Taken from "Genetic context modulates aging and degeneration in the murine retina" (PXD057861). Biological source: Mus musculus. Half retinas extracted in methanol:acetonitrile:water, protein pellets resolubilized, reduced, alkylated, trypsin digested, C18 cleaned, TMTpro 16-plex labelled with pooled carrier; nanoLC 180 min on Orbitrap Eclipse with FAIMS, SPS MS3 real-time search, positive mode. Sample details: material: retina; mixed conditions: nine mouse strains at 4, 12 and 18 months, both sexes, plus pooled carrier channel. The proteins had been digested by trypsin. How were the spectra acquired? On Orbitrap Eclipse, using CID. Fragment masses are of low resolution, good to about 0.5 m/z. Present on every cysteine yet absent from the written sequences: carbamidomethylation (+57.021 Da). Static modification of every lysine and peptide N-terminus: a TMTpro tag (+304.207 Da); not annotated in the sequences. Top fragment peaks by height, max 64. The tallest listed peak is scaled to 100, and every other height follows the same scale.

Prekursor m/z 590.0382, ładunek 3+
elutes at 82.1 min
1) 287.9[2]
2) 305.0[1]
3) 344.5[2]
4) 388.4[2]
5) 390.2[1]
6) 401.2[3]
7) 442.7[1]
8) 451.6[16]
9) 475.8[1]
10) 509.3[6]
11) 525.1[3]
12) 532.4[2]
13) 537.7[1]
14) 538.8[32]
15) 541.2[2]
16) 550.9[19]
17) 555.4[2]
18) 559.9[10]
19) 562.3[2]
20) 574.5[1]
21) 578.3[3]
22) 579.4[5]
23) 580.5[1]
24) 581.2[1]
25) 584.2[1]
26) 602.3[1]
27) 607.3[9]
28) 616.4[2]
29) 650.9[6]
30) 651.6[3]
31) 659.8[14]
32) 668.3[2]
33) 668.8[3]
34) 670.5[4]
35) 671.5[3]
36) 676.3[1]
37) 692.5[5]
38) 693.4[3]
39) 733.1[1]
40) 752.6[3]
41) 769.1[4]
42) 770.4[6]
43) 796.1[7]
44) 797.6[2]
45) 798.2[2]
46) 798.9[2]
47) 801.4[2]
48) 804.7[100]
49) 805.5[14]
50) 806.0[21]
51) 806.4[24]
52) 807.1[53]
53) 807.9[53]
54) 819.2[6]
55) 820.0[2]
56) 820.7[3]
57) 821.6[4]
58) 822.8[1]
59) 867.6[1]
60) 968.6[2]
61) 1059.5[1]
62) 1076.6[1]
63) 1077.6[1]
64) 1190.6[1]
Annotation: {"451.6": "y1 +K", "579.4": "y2 +Q", "692.5": "y3 +L", "821.6": "y4 +E", "344.5": "b3(2+) +IRL", "538.8": "b6(2+) +PYE", "659.8": "b8(2+) +LQ", "562.3": "y2-NH3", "670.5": "b3-NH3", "580.5": "y2 13C", "693.4": "y3 13C", "822.8": "y4 13C"}
Leading candidate: IRLPYELQK
Confidence: 99%
Molecular formula: C70[13C]14H140N16[15N]4O20
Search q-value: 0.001
From protein: Heat shock 70 kDa protein 4L (Hspa4l, P48722)
Taxon: Mus musculus
Measured neutral mass: 1767.093 Da